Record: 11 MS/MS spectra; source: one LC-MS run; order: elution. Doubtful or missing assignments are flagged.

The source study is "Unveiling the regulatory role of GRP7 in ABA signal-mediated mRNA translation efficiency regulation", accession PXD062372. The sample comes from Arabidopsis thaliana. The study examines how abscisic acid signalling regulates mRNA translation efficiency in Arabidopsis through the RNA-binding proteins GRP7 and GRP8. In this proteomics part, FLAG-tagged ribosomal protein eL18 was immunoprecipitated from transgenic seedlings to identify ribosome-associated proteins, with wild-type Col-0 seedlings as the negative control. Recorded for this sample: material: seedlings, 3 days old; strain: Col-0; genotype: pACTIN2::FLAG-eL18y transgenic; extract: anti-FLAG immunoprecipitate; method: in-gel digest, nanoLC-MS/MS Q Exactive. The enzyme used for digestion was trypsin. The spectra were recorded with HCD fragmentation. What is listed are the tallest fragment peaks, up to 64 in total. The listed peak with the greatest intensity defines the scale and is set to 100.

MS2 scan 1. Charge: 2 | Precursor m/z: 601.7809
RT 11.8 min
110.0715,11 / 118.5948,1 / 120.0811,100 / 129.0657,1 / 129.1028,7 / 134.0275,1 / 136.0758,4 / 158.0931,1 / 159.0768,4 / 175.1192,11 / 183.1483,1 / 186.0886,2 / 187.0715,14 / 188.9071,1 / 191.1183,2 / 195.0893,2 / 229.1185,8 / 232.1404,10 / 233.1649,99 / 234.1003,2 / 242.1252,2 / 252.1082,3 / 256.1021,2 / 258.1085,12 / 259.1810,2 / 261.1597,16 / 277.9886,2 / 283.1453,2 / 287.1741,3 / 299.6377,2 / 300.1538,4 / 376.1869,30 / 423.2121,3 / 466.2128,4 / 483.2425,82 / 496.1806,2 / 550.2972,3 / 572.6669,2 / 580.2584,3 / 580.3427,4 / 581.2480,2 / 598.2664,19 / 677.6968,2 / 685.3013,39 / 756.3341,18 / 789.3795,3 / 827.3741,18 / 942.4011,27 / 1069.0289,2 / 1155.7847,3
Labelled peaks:
mz,ion
175.12,y1
232.14,y2
483.24,y5
598.27,y6
299.64,y6(2+)
685.30,y7
756.33,y8
827.37,y9
942.40,y10
261.16,b2
376.19,b3
158.09,y1-17
466.21,y5-17
581.25,y6-17
233.16,a2
159.08,internal AS
187.07,internal DA
195.09,internal GH
229.12,internal ID
252.11,internal GGH
258.11,internal DAA
300.15,internal IDA
110.07,imm(H)
120.08,imm(F)
Candidate peptides:
  FIDAASN(+0.98)GGHGR | 99%

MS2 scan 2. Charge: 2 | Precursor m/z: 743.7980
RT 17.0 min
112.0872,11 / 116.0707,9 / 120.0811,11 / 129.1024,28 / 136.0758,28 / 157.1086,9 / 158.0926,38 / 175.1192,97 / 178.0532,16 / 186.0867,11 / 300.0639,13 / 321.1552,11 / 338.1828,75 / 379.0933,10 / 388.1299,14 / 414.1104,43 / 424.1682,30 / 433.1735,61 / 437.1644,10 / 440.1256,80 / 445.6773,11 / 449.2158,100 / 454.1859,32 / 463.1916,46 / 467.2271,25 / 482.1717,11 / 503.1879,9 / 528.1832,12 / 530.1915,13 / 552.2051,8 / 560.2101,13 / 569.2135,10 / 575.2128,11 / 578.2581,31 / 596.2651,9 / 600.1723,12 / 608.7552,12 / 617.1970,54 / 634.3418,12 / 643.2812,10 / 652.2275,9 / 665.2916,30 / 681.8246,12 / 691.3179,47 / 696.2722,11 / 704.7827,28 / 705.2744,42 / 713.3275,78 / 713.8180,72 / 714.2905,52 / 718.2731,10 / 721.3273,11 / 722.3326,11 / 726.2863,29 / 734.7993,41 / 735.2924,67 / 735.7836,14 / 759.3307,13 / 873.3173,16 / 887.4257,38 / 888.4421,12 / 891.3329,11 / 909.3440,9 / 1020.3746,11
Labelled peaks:
mz,ion
175.12,y1
338.18,y2
467.23,y3
596.27,y4
759.33,y5
887.43,y6
186.09,b2
600.17,b5
891.33,b7
1020.37,b8
575.21,b9(2+)
157.11,y1-18
321.16,y2-17
449.22,y3-18
578.26,y4-18
569.21,y8-17(2+)
873.32,b7-18
437.16,b7-18(2+)
158.09,a2
734.80,parent-18(2+)
735.29,parent-17(2+)
112.09,imm(R-17)
120.08,imm(F)
136.08,imm(Y)
Candidate peptides:
  ANFNDKYEEYR with a calcium ion in place of two protons (+37.947 Da); the site is not settled | 90%

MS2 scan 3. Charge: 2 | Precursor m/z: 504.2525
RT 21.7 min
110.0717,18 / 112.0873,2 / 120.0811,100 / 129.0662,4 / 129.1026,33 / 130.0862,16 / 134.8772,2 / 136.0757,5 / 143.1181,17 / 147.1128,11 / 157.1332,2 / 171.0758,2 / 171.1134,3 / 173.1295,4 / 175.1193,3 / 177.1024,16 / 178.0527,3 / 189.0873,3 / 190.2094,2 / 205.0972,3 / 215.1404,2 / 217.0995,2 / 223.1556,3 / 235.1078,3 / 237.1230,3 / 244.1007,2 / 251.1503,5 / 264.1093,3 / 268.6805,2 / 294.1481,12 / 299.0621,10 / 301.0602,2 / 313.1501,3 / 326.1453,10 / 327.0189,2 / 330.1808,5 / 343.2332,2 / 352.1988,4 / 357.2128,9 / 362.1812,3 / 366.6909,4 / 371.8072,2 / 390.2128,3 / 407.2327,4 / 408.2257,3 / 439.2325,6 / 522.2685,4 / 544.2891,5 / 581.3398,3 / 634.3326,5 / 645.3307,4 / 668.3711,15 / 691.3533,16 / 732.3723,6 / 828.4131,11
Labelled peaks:
mz,ion
147.11,y1
294.15,y2
407.23,y3
544.29,y4
732.37,y6
366.69,y6(2+)
129.07,b2
129.10,y1-18
130.09,y1-17
343.23,y3-64
581.34,y5-64
668.37,y6-64
171.08,internal ST-18
177.10,internal GF-28
189.09,internal ST
205.10,internal GF
217.10,internal FS-18
223.16,internal HL-28
235.11,internal FS
251.15,internal HL
326.15,internal STH
352.20,internal THL
439.23,internal STHL
110.07,imm(H)
120.08,imm(F)
Candidate peptides:
  AGFSTHLM(+15.99)K | 99%

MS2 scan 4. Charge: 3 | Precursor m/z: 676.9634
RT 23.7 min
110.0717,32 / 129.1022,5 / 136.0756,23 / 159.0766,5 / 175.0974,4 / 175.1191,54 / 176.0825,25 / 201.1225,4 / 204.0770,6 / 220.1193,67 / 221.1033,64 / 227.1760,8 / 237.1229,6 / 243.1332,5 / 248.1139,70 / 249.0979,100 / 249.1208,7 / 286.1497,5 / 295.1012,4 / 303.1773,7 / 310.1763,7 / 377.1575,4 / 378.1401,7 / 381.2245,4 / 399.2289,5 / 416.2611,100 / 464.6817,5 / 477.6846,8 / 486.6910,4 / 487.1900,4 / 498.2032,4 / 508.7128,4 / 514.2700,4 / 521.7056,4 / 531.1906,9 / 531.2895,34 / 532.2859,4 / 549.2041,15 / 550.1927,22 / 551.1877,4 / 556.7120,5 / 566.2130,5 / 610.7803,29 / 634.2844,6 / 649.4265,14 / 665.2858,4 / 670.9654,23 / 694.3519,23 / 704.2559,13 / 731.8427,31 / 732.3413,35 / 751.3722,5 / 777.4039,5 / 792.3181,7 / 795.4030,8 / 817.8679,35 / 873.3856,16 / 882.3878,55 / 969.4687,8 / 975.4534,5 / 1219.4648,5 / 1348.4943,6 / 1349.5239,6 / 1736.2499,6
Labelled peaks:
mz,ion
175.12,y1
303.18,y2
416.26,y3
531.29,y4
694.35,y5
795.40,y6
969.47,y8
731.84,y13(2+)
817.87,y15(2+)
882.39,y16(2+)
634.28,y17(3+)
286.15,y2-17
873.39,y16-18(2+)
248.11,b2-18
249.10,b2-17
377.16,b3-18
378.14,b3-17
549.20,b5-18
550.19,b5-17
486.69,b9-17(2+)
670.97,parent-18(3+)
159.08,internal AS
110.07,imm(H)
136.08,imm(Y)
487.19,b9-17(2+) isotope
732.34,y13(2+) isotope
Candidate peptides:
  QHEGDLEASASSTYDLQR plus a sodium ion in place of a proton (+21.982 Da), site not determined | 90%

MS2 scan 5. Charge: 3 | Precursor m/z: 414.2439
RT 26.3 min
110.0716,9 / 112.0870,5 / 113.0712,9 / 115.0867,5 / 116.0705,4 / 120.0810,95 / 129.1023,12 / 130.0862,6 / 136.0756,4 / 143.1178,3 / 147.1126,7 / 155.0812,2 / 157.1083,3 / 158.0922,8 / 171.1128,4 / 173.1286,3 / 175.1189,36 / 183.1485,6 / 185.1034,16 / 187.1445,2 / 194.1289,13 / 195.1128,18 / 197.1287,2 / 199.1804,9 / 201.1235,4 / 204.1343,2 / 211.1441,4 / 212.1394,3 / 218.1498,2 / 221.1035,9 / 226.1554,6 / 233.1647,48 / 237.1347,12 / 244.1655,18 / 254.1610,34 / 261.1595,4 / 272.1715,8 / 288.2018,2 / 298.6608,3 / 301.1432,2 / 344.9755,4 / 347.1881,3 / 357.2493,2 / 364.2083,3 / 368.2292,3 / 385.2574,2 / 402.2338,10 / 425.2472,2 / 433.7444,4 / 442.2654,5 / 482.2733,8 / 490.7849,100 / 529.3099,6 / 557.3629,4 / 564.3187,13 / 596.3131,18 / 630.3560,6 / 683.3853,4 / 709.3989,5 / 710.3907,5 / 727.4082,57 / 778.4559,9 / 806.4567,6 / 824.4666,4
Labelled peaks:
mz,ion
175.12,y1
288.20,y2
385.26,y3
529.31,y5
630.36,y6
727.41,y7
364.21,y7(2+)
490.78,y9(2+)
564.32,y10(2+)
261.16,b2
157.11,y1-18
158.09,y1-17
368.23,y3-17
425.25,y4-17
709.40,y7-18
433.74,y8-17(2+)
482.27,y9-17(2+)
233.16,a2
155.08,internal GP
183.15,internal PL-28
211.14,internal PL
254.16,internal PR
596.31,internal PRPTSG
112.09,imm(R-17)
120.08,imm(F)
Candidate peptides:
  IFPRPTSGPLR | 99%

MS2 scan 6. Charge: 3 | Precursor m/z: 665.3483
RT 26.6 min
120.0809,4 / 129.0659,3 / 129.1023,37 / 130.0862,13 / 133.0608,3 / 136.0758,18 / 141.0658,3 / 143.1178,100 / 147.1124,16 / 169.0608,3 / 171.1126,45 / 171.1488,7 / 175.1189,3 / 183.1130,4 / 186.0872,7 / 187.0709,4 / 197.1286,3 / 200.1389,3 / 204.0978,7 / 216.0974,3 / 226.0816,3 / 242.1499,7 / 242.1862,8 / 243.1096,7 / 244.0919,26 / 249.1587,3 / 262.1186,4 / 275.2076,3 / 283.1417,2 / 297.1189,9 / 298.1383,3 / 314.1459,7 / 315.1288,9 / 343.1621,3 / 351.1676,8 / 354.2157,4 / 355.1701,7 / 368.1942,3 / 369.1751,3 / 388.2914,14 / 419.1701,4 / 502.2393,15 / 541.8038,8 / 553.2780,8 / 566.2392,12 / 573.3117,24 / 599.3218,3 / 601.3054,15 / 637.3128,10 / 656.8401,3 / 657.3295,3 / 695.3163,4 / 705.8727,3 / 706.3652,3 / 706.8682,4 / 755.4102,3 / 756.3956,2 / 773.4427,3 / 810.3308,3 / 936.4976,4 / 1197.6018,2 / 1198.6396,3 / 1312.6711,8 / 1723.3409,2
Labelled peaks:
mz,ion
147.11,y1
275.21,y2
388.29,y3
541.80,y8(2+)
599.32,y9(2+)
706.37,y11(2+)
171.11,b2
242.15,b3
129.10,y1-18
130.09,y1-17
143.12,a2
186.09,internal AN
242.19,internal LK
243.11,internal NQ
314.15,internal ANQ
136.08,imm(Y)
706.87,y11(2+) isotope
Candidate peptides:
  AVANQVVDN(+0.98)YYRPDLKK | 95%

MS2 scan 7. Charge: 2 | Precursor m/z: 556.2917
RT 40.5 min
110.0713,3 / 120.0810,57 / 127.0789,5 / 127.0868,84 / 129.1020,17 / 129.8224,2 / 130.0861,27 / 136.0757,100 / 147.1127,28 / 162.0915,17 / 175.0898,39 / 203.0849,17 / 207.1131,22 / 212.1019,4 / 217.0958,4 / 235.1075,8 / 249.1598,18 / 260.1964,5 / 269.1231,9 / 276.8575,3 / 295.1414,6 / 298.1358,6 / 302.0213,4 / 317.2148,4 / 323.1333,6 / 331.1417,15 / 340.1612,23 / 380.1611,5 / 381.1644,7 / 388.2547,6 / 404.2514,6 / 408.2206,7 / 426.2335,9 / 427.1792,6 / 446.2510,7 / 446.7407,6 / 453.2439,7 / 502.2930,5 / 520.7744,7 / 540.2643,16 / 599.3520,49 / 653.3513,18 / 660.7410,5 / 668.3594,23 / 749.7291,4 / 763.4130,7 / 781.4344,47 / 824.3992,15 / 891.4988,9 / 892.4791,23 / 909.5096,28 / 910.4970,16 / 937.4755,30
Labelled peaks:
mz,ion
147.11,y1
260.20,y2
317.21,y3
404.25,y4
668.36,y6
781.43,y7
909.51,y8
520.77,y9(2+)
203.08,b2
331.14,b3
129.10,y1-18
130.09,y1-17
891.50,y8-18
892.48,y8-17
446.25,y8-18(2+)
446.74,y8-17(2+)
175.09,a2
Candidate peptides:
  AMQLLESGLK + a sodium ion in place of a proton (+21.982 Da) (site open) | 90%

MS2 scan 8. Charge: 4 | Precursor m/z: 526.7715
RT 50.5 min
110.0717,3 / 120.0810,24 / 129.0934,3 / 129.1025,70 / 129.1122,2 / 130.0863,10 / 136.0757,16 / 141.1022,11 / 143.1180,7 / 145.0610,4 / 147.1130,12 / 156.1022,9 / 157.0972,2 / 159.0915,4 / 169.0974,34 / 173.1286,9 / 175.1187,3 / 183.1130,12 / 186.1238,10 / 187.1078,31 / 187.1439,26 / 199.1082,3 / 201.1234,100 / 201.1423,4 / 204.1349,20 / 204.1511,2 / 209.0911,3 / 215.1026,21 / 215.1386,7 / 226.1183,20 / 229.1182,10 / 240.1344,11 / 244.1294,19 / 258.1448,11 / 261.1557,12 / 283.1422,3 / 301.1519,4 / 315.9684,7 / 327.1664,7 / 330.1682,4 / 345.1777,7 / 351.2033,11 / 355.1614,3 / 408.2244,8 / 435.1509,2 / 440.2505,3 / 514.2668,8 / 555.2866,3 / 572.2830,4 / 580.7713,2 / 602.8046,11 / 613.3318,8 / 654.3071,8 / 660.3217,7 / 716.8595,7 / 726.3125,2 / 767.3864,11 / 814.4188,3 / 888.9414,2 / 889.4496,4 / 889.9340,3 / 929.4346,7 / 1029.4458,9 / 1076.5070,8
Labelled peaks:
mz,ion
147.11,y1
204.13,y2
351.20,y3
514.27,y4
814.42,y6
929.43,y7
1076.51,y8
602.80,y9(2+)
660.32,y10(2+)
716.86,y11(2+)
767.39,y12(2+)
888.94,y15(2+)
215.10,b2
129.10,y1-18
130.09,y1-17
186.12,y2-18
187.11,a2
226.12,internal SGV-18
240.13,internal ISG-18
244.13,internal SGV
258.14,internal ISG
330.17,internal TLD
345.18,internal SGVT
435.15,internal FDD(+57.02)
120.08,imm(F)
136.08,imm(Y)
889.45,y15(2+) isotope
Candidate peptides:
  VDISGVTLDKFDD(+57.02)KYFGK | 50%
  VDISGVTLDKFDDK(+57.02)YFGK | 15%
  VDISGVTLDKFD(+57.02)DKYFGK | 10%
Localization is not certain.

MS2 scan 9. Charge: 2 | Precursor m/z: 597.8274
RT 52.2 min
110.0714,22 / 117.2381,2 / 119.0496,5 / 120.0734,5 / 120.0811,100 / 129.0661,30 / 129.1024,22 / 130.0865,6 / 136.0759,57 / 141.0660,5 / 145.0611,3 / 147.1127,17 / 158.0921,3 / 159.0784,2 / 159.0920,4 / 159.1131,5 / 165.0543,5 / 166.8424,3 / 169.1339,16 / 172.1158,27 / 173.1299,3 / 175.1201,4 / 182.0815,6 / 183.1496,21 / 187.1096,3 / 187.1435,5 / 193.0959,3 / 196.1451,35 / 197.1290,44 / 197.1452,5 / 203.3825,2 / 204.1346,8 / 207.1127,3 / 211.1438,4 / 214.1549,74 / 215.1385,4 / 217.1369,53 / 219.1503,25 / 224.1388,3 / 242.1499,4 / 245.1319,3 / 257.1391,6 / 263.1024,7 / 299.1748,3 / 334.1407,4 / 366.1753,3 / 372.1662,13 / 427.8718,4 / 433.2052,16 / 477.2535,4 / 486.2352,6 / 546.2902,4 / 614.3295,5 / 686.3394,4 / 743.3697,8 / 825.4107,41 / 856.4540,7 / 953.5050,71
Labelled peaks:
mz,ion
147.11,y1
743.37,y6
856.45,y7
953.51,y8
477.25,y8(2+)
242.15,b2
129.10,y1-18
130.09,y1-17
224.14,b2-18
214.15,a2
433.21,internal PIE(+21.98)A
120.08,imm(F)
Candidate peptides:
  QIPIEAVFQK + a sodium ion in place of a proton (+21.982 Da) (site open) | 40%

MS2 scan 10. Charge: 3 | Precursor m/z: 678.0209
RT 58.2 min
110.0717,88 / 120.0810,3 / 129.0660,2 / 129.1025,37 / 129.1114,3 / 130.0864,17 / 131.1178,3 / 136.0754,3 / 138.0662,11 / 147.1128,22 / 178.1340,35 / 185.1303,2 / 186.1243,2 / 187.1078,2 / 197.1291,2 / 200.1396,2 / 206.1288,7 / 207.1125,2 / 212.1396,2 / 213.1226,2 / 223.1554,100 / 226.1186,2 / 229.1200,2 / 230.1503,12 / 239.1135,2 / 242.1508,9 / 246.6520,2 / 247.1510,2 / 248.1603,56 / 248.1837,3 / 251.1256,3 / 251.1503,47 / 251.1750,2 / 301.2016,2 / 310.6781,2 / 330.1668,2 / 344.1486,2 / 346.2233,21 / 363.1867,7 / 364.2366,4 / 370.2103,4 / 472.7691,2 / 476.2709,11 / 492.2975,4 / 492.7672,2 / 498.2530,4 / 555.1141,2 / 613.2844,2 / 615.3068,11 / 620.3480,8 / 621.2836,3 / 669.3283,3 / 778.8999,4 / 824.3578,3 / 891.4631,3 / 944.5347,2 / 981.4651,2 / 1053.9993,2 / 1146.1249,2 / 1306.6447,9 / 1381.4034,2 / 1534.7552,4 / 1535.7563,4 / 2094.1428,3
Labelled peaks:
mz,ion
147.11,y1
248.16,y2
363.19,y3
476.27,y4
613.28,y5
891.46,y15(2+)
251.15,b2
364.24,b3
492.30,b4
246.65,b4(2+)
620.35,b5
310.68,b5(2+)
778.90,b13(2+)
129.10,y1-18
130.09,y1-17
230.15,y2-18
346.22,b3-18
944.53,b8-18
472.77,b8-18(2+)
223.16,a2
229.12,internal LD
242.15,internal LQ
330.17,internal LDT
370.21,internal LQQ
110.07,imm(H)
Candidate peptides:
  HILQQLQTMNIVDLDTK plus a sodium ion in place of a proton (+21.982 Da), site not determined | 90%

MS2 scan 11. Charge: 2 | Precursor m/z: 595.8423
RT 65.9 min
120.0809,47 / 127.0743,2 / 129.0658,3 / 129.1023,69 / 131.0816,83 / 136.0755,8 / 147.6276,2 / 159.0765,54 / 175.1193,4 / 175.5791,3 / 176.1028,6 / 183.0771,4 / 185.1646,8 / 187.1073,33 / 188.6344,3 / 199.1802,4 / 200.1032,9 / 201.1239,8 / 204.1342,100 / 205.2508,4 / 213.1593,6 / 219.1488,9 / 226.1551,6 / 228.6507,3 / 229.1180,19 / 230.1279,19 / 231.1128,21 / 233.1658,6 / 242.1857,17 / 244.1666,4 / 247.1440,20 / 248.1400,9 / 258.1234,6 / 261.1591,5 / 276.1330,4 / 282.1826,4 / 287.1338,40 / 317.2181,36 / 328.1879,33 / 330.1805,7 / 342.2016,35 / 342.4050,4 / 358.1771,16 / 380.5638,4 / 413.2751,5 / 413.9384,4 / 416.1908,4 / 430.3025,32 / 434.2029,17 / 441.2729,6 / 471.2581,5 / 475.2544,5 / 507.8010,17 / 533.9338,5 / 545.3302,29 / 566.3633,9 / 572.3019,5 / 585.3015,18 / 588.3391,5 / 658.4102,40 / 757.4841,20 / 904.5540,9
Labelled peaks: no ion series assigned
Candidate peptides: no peptide assigned